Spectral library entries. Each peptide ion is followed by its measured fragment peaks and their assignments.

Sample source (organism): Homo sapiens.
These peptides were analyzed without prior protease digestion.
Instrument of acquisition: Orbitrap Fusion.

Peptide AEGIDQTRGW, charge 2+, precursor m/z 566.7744
102.055	62	immonium E
110.071	39	?
120.081	29	?
129.102	38	?
136.076	39	?
143.118	131	internal GI-CO
145.097	32	?
155.082	77	?
171.113	19	internal GI
173.092	301	a(2)
173.439	37	?
173.448	26	?
187.144	45	?
199.142	18	?
201.087	236	b(2)
205.097	17	y(1)
215.139	14	?
240.098	22	b(3)-H2O
241.082	17	?
241.130	16	?
244.093	32	internal DQ
254.150	14	?
258.109	217	b(3)
262.119	40	y(2)
268.166	22	?
282.146	23	?
294.182	17	?
316.882	18	?
316.904	17	?
325.187	24	?
341.219	86	?
343.198	53	?
373.166	13	y(6)-NH3^2+
408.225	26	?
418.222	50	y(3)
421.927	14	?
467.190	15	?
501.242	24	internal DQTR
519.268	166	y(4)
536.249	18	?
548.760	14	?
576.274	46	?
629.315	15	y(5)-H2O
630.300	91	y(5)-NH3
647.328	392	y(5)
658.320	30	?
671.349	15	?
704.374	16	?
705.378	39	?
744.343	19	y(6)-H2O
745.335	80	y(6)-NH3
746.359	32	?
762.354	999	y(6)
836.418	50	?
837.409	30	?
846.401	154	?
856.385	44	?
875.440	149	y(7)
915.514	18	?
932.460	942	y(8)
959.484	55	?
1043.486	35	y(9)-H2O
1061.506	35	y(9)
1087.511	17	?
Reliability: near certain

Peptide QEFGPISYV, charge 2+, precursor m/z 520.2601
101.071	20	a(1)
118.086	115	y(1)
119.049	34	?
120.081	93	immonium F
127.087	17	internal GP-CO
129.102	29	?
136.076	999	immonium Y
155.082	37	internal GP
167.056	36	?
173.442	28	?
183.149	160	internal PI-CO
201.124	19	internal IS
205.098	22	internal FG
211.145	23	internal PI
212.103	30	?
223.108	288	internal SY-CO
230.114	26	a(2)
240.098	56	b(2)-H2O
240.171	45	?
241.083	23	b(2)-NH3
251.103	61	internal SY
258.109	71	b(2)
264.124	20	?
268.165	26	internal GPI
280.166	83	internal PIS-H2O
281.150	131	y(2)
293.114	18	?
298.177	61	internal PIS
299.062	107	?
302.151	30	internal FGP
327.130	20	?
337.188	37	?
354.145	23	?
355.196	23	internal GPIS
370.141	18	?
387.167	41	b(3)-H2O
387.240	64	?
388.151	71	b(3)-NH3
405.178	60	b(3)
415.236	26	internal FGPI
439.234	28	?
444.189	122	b(4)-H2O
445.173	88	b(4)-NH3
462.199	127	b(4)
484.256	17	?
498.273	33	?
514.193	16	?
529.230	28	?
531.218	31	?
541.241	31	b(5)-H2O
542.226	21	b(5)-NH3
559.251	69	b(5)
607.333	33	?
626.332	35	?
627.316	25	?
644.341	18	a(6)
654.325	53	b(6)-H2O
672.336	25	b(6)
690.945	43	?
723.347	125	?
724.338	25	?
741.359	63	b(7)-H2O
742.350	21	?
759.367	28	b(7)
Reliability: near certain

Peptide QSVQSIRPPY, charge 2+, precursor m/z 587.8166
101.071	147	a(1)
120.081	106	?
120.869	25	?
129.066	29	?
129.102	124	?
130.086	31	?
136.076	27	immonium Y
147.113	49	?
153.691	25	?
155.326	25	?
170.092	30	?
171.076	62	?
173.439	175	?
173.448	46	?
175.007	32	?
180.077	61	?
185.165	133	?
188.103	37	a(2)
192.411	28	?
198.088	237	b(2)-H2O
199.487	36	?
211.570	43	?
216.097	61	b(2)
230.112	33	?
275.766	41	?
277.118	36	?
279.133	49	y(2)
294.182	130	?
297.156	126	b(3)-H2O
315.168	114	b(3)
316.798	76	?
316.826	71	?
357.225	90	internal SIR
376.188	473	y(3)
421.730	71	y(7)-H2O^2+
421.796	64	?
421.833	72	?
421.864	46	?
468.259	57	?
474.971	45	?
485.283	81	internal QSIR
492.229	45	?
497.280	48	b(9)^2+
515.689	47	?
532.287	103	y(4)
559.252	85	?
578.808	415	parent-H2O^2+
615.311	256	?
645.371	354	y(5)
686.345	75	?
732.405	999	y(6)
744.357	85	?
782.421	71	b(7)-NH3
842.453	50	y(7)-H2O
843.440	483	y(7)-NH3
860.464	927	y(7)
873.395	59	?
879.862	55	?
880.033	82	?
880.130	61	?
959.533	563	y(8)
962.457	186	?
1017.028	58	?
1046.563	292	y(9)
Reliability: near certain

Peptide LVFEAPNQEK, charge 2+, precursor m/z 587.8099
101.071	90	immonium Q
102.055	32	immonium E
110.072	54	?
120.081	308	immonium F
129.102	194	y(1)-H2O
136.076	44	?
147.113	73	y(1)
155.082	39	?
171.077	51	?
173.442	308	?
179.085	37	?
185.165	606	a(2)
198.088	116	?
203.103	52	?
212.104	124	internal PN
213.160	246	b(2)
216.098	101	?
219.151	31	?
231.098	41	?
246.182	31	?
249.124	187	internal FE-CO
251.149	30	?
277.119	175	internal FE
279.135	77	?
294.181	32	?
297.157	72	?
316.762	37	?
316.793	49	?
316.842	47	?
316.861	39	?
340.162	156	internal PNQ
341.388	36	?
357.224	43	?
376.188	327	?
386.203	37	y(3)-H2O
387.190	59	y(3)-NH3
404.217	47	y(3)
421.732	63	?
421.772	54	?
421.811	42	?
421.842	54	?
421.869	51	?
469.205	80	internal PNQE
531.281	45	?
532.289	169	?
578.812	269	?
598.282	145	y(5)-NH3
615.311	999	y(5)
645.376	94	?
669.325	61	y(6)-NH3
686.348	739	y(6)
732.405	567	?
797.378	100	y(7)-H2O
815.392	280	y(7)
842.451	51	?
843.437	252	?
860.465	575	?
879.988	94	?
880.089	94	?
880.180	58	?
959.535	536	?
962.460	783	y(8)
1046.569	106	?
1061.540	74	?
Reliability: near certain

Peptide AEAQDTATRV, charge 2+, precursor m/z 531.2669
102.055	87	immonium E
110.071	27	?
129.103	79	?
130.086	22	?
136.076	85	?
145.097	23	?
147.113	30	?
155.082	136	?
159.113	14	?
173.092	359	a(2)
173.446	43	?
183.077	98	b(2)-H2O
199.108	15	?
201.087	409	b(2)
201.134	50	?
234.146	20	?
244.094	35	internal QD
257.162	27	y(2)-NH3
258.145	23	?
270.109	29	?
272.125	49	b(3)
274.188	42	y(2)
276.168	14	?
289.151	29	?
298.104	15	?
308.637	15	?
311.136	24	?
314.904	14	?
315.130	43	internal AQD
347.204	31	?
358.209	27	y(3)-NH3
375.236	106	y(3)
386.702	107	y(7)-H2O^2+
399.199	125	?
446.274	204	y(4)
448.253	84	?
503.294	25	?
513.306	25	?
545.270	16	?
547.321	521	y(5)
563.282	98	?
592.270	64	?
644.339	63	y(6)-H2O
645.330	61	?
662.349	866	y(6)
673.330	16	?
674.315	26	?
691.337	52	?
754.384	27	?
755.325	61	?
761.405	14	?
762.375	102	?
772.400	17	y(7)-H2O
773.381	215	y(7)-NH3
790.408	469	y(7)
826.407	58	?
843.433	22	y(8)-H2O
844.421	79	y(8)-NH3
847.395	52	?
861.444	999	y(8)
874.824	17	?
948.437	17	?
972.474	68	y(9)-H2O
990.482	26	y(9)
Reliability: near certain

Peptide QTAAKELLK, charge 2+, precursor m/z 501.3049
101.070	149	a(1)
129.066	104	?
129.102	999	y(1)-H2O
130.086	499	y(1)-NH3
132.102	55	?
140.071	199	?
147.113	662	y(1)
159.113	359	?
173.092	60	internal TA
173.128	88	?
173.443	204	?
184.109	228	?
185.092	202	?
187.108	179	?
197.129	158	?
200.140	92	internal AK
201.087	153	?
202.119	71	a(2)
212.103	224	b(2)-H2O
215.139	94	internal EL-CO
238.119	103	?
242.150	176	?
242.186	92	y(2)-H2O
243.134	198	internal EL
258.145	131	internal KE
260.197	216	y(2)
265.130	59	?
266.113	120	?
283.141	62	b(3)-H2O
284.125	75	b(3)-NH3
348.706	94	?
354.177	144	b(4)-H2O
371.230	146	internal KEL
373.283	203	y(3)
386.751	102	y(7)^2+
400.220	161	internal AAKE
401.239	126	?
405.248	269	?
442.266	134	internal AKEL
482.271	97	b(5)-H2O
483.259	99	b(5)-NH3
483.294	164	?
484.315	179	y(4)-H2O
492.299	705	parent-H2O^2+
492.791	398	parent-NH3^2+
513.305	175	?
555.349	57	?
593.306	318	?
594.291	299	?
612.303	267	b(6)-NH3
614.351	55	?
614.402	64	?
626.388	191	?
630.420	392	y(5)
697.386	116	?
701.457	337	y(6)
724.401	279	b(7)-H2O
725.385	358	b(7)-NH3
772.493	728	y(7)
810.474	128	?
837.486	172	b(8)-H2O
873.546	265	y(8)
881.915	79	?
882.010	61	?
Reliability: near certain